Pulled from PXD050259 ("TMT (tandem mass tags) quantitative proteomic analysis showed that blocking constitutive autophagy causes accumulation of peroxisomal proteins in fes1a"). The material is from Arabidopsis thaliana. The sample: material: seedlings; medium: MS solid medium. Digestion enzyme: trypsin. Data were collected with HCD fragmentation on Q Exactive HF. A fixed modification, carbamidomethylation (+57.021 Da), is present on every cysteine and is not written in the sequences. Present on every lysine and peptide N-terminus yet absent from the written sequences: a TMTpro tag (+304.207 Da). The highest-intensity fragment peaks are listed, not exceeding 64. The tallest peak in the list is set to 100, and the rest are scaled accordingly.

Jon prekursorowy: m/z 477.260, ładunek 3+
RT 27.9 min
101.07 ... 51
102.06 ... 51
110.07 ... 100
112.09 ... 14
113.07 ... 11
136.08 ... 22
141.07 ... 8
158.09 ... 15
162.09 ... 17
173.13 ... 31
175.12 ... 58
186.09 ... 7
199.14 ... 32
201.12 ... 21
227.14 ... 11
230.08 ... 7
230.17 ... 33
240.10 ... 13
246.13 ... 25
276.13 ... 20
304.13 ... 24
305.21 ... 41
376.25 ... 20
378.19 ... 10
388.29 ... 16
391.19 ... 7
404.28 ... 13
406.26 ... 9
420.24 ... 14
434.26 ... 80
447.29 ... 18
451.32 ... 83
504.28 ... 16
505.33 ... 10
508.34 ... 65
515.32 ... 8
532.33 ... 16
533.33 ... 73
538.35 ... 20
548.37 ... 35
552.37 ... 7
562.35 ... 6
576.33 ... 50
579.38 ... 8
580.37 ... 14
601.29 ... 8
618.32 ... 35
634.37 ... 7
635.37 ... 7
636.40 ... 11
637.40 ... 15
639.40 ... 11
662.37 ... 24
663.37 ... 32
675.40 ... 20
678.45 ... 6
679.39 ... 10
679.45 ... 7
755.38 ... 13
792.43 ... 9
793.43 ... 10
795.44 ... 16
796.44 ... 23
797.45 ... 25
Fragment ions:
- y1, 175.12
- y3, 391.19
- y4, 504.28
- y5, 618.32
- y6, 755.38
- y6 2+, 378.19
- b1, 376.25
- b2, 447.29
- b3, 576.33
- b4, 675.40
- y1-NH3, 158.09
- y5-NH3, 601.29
- immonium E, 102.06
- immonium H, 110.07
- immonium R-NH3, 112.09
- tag ion, 305.21
Leading candidate: AAEVHNLSER
Probability: 99%
PTMs: only the fixed ones | Formula: C54[13C]7H101N17[15N]2O20 | Monoisotopic mass: 1428.7646 Da | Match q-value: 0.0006 | Observed mass: 1428.758 Da